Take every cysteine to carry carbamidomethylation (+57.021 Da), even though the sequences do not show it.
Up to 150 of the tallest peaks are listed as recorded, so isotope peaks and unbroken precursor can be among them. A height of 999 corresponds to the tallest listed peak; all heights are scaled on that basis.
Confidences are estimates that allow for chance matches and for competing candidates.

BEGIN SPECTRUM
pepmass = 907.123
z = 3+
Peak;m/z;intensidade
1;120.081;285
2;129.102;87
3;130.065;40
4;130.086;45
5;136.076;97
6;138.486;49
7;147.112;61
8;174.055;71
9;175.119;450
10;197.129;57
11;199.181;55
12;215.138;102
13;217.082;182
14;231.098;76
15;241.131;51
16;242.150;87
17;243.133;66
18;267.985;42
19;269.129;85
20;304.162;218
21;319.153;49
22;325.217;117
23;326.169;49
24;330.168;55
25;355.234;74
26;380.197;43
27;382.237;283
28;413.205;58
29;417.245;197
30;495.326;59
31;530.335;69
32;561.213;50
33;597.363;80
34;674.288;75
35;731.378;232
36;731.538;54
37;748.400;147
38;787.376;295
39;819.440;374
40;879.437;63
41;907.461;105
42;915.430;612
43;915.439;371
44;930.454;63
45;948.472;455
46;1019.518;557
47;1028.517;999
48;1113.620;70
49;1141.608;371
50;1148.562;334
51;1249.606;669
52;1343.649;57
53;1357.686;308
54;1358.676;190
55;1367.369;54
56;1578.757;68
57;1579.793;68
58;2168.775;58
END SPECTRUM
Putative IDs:
#1 DRCELLQLISEITEAEAW[+31.9898]LLER [0.90]
PTMs: dioxidation on W18
Formula: C117H191N31O41S
Bonds covered: 17 of 21
Matched peaks:
- 175.119: y1
- 197.129: internal IT-H2O
- 215.138: internal IT
- 217.082: internal SE
- 231.098: internal TE
- 242.150: internal LQ
- 243.133: internal EL
- 304.162: y2
- 330.168: internal ISE
- 355.234: internal LLQ
- 417.245: y3
- 530.335: y4
- 561.213: b4
- 674.288: b5
- 731.378: y5-NH3
- 748.400: y5
- 787.376: b6
- 819.440: y6
- 915.439: b7
- 930.454: y7-H2O
- 948.472: y7
- 1019.518: y8
- 1028.517: b8
- 1141.608: b9
- 1148.562: y9
- 1249.606: y10
- 1357.686: b11
- 1578.757: y13

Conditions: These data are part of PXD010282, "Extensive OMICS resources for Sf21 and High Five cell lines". Organisms in this study: Spodoptera frugiperda and Trichoplusia ni. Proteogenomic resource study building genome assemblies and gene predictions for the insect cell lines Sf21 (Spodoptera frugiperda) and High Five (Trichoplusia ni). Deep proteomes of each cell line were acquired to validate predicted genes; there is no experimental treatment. Conditions of this sample: strain: Sf21; material: cells; extract: tryptic peptides, high pH reversed-phase prefractionated; method: MaxQuant Andromeda peak list, HCD FTMS. Proteins were digested with trypsin. Charge deconvolution was applied to those fragments whose charge was readable.